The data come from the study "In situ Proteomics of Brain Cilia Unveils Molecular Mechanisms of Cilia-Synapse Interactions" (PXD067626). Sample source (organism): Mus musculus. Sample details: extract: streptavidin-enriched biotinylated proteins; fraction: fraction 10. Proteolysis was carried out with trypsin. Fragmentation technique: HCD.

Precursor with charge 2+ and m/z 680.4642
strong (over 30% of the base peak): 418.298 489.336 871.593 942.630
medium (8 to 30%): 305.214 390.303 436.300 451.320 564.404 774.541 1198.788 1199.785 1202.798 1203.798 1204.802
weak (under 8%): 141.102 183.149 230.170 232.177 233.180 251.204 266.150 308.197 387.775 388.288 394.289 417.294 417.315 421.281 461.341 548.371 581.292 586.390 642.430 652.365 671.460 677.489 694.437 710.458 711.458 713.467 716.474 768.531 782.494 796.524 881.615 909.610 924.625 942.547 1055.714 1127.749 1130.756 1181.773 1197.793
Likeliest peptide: [TMTpro]-IAPPIIK[TMTpro]
Confidence: 0.50
Other candidates: [TMTpro]-IAPPLIK[TMTpro] [0.50]
Ion assignments (first sequence): 451.32: y1, 564.40: y2, 677.49: y3, 774.54: y4, 387.78: y4^2+, 871.59: y5, 436.30: y5^2+, 942.63: y6, 418.30: b1, 489.34: b2, 586.39: b3, 796.52: b5, 909.61: b6, 390.30: a1, 461.34: a2, 768.53: a5, 881.62: a6, 671.46: precursor-H2O^2+, 266.15: internal APP, 308.20: internal PPI, 421.28: internal PPII, 305.21: whole tag